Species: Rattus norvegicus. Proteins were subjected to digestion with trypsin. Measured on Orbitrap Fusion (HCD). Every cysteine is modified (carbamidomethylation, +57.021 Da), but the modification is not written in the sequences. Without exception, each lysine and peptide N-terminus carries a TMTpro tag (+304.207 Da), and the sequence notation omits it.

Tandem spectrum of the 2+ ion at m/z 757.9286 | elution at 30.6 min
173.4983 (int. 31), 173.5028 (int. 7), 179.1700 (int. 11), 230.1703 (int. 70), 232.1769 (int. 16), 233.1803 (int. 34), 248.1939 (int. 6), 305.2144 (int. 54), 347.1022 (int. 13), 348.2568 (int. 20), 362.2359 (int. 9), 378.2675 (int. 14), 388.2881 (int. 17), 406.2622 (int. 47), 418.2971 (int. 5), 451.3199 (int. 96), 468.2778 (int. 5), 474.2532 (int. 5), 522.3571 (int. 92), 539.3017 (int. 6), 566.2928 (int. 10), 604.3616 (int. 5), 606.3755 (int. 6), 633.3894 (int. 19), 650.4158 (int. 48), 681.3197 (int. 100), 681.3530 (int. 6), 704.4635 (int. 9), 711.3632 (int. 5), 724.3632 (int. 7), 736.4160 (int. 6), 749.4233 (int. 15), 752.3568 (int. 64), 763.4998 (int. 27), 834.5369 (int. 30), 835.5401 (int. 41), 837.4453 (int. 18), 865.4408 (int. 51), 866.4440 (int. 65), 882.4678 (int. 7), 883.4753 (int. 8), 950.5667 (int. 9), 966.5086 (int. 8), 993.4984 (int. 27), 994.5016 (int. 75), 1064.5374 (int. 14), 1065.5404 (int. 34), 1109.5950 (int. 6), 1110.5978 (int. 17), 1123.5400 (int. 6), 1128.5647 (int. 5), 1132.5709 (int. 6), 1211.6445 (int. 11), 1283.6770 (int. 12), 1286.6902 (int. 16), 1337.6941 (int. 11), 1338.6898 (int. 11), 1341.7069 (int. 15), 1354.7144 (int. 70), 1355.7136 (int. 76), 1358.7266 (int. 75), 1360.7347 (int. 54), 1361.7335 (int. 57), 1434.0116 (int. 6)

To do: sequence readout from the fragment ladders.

The precursor ion at m/z 757.9286 carries charge 2+, so its neutral mass is 1513.843 Da.

y ladder as read from the C-terminus, with water plus a proton (19.018) as the base:
y1 451.3199: +432.3021 = K(+304.21)
y2 522.3571: +71.0372 = A
y3 650.4158: +128.0587 = Q
y4 763.4998: +113.0840 = L/I
y5 834.5369: +71.0371 = A
y7 1109.5950: +275.0581 = a gap (could be C(+57.02) + D, in either order)
Interval from the last y ion to the full peptide (MH+): 405.25 = T with the terminal +304.21

b ions, from the N-terminus, starting at a proton (1.007):
b1 406.2622: +405.2549 = T with the terminal +304.21
b2 566.2928: +160.0306 = C(+57.02)
b3 681.3197: +115.0269 = D
b4 752.3568: +71.0371 = A
b5 865.4408: +113.0840 = L/I
b6 993.4984: +128.0576 = Q
b7 1064.5374: +71.0390 = A
Gap from the last b ion to MH+ - H2O: 432.30 = K(+304.21)

The peptide assignment is TCDALQAK, for which the calculated mass is 1513.842 Da. Note that the steps do not separate L from I.

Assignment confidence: 0.99
Annotation: 451.32 [y1+], 522.36 [y2+], 650.42 [y3+], 763.50 [y4+], 834.54 [y5+], 1109.60 [y7+], 406.26 [b1+], 566.29 [b2+], 681.32 [b3+], 752.36 [b4+], 865.44 [b5+], 993.50 [b6+], 1064.54 [b7+], 633.39 [y3-NH3+], 378.27 [a1+], 724.36 [a4+], 837.45 [a5+], 347.10 [int. CDA], 305.21 [cleaved tag]